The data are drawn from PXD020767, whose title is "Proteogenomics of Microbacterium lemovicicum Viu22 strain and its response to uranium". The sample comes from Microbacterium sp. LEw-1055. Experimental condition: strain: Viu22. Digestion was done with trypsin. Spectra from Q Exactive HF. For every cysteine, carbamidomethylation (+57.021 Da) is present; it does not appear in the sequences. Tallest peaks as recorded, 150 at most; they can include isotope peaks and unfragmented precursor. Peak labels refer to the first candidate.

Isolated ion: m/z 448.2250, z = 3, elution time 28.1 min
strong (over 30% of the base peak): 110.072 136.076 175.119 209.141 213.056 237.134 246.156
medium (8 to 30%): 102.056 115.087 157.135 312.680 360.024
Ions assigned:
175.119	y1 +R
246.156	y2 +A
237.134	b2 +HV
209.141	a2
102.056	imm(E)
110.072	imm(H)
Candidate sequences:
  HVISSLETDDAR: strong
Formula: C55H91N17O22
Calculated monoisotopic mass: 1341.6525 Da
Explained intensity: 50%
Bond coverage: 3 of 11
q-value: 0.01
Observed mass: 1341.653 Da